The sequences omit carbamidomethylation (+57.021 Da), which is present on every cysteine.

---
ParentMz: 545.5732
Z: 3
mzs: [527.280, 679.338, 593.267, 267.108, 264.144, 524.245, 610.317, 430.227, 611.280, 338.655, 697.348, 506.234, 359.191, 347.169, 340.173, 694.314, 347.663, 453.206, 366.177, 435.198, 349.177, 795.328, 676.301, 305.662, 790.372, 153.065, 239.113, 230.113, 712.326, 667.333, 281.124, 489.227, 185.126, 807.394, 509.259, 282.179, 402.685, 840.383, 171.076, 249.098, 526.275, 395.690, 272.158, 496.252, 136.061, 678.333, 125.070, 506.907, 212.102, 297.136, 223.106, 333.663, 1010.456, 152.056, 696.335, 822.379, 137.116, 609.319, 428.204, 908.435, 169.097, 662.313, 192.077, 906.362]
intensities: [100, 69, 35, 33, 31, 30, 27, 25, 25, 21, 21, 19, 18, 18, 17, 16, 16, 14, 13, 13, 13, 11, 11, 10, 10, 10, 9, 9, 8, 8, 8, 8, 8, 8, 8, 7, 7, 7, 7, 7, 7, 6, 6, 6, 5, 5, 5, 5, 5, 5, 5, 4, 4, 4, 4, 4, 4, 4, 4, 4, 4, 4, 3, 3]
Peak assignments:
m/z 185.126: y1
m/z 272.158: y2
m/z 359.191: y3
m/z 430.227: y4
m/z 527.280: y5
m/z 264.144: y5++
m/z 795.328: y7
m/z 267.108: b2
m/z 366.177: b3
m/z 453.206: b4
m/z 524.245: b5
m/z 611.280: b6
m/z 712.326: b7
m/z 840.383: b8
m/z 610.317: y6-H3PO4
m/z 305.662: y6-H3PO4++
m/z 697.348: y7-H3PO4
m/z 349.177: y7-H3PO4++
m/z 906.362: y8-NH3
m/z 249.098: b2-H2O
m/z 435.198: b4-H2O
m/z 506.234: b5-H2O
m/z 593.267: b6-H2O
m/z 297.136: b6-H2O++
m/z 694.314: b7-H2O
m/z 347.663: b7-H2O++
m/z 822.379: b8-H2O
m/z 1010.456: b10-H3PO4
m/z 239.113: a2
m/z 496.252: a5
m/z 169.097: internal PA
m/z 212.102: internal TQ-H2O
m/z 230.113: internal TQ
Possible identities:
1) HEVSASTQST(+79.97)PASSR(+10.01) | 95%
Error: +0.3 ppm; Bonds covered: 12 of 14; Protein match: Spectrin beta chain, non-erythrocytic 1 (SPTBN1, Q01082); Position in protein: 2311-2325; Protein's organism: Homo sapiens

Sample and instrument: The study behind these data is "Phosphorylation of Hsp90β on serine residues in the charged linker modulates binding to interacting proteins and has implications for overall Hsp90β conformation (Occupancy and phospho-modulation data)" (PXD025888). The specimen is from Homo sapiens. Hsp90β immunopurified, SDS-PAGE, trypsin/LysC digestion, SILAC heavy reference mixed 1:1; or miST digestion with TiO2 phosphopeptide enrichment. Orbitrap Fusion, nanoLC C18, PRM or DDA. The mass spectrometer used for acquisition was Orbitrap Fusion.